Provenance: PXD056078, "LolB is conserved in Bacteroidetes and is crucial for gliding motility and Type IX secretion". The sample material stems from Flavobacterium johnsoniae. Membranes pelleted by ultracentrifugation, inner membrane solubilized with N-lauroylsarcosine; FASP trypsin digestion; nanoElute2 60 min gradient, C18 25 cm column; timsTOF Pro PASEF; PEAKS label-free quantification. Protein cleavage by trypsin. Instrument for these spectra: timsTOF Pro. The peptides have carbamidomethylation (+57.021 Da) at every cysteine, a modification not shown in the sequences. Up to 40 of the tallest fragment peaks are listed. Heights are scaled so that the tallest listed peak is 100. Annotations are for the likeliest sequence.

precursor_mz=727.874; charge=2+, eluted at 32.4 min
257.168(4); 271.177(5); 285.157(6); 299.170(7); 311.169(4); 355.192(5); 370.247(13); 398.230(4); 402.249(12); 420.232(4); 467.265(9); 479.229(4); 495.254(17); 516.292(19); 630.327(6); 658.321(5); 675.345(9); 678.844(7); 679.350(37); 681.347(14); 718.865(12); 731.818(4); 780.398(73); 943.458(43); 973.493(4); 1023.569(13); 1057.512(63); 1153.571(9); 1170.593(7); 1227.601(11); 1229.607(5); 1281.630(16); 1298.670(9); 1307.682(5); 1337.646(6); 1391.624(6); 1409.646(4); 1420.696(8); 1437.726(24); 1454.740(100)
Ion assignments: 271.177 [y2-NH3], 285.157 [b4], 299.170 [internal GAGL], 402.249 [y3], 495.254 [b6-NH3], 516.292 [y4], 658.321 [b7-NH3], 675.345 [b7], 679.350 [y5], 718.865 [precursor-H2O(2+)], 780.398 [y6], 943.458 [y7], 1057.512 [y8], 1153.571 [y9-NH3], 1170.593 [y9], 1227.601 [y10], 1281.630 [y11-NH3], 1298.670 [y11], 1337.646 [y12-H2O], 1454.740 [precursor]
Peptide: VGAGLNYTYNNLR
Reliability: almost certain, 99%
Chemical formula: C64H99N19O20 | Bonds covered: 9 of 12 | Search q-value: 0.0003 | Measured neutral mass: 1453.733 Da | Residues whose order the peaks leave open: V1-G2, N11-R13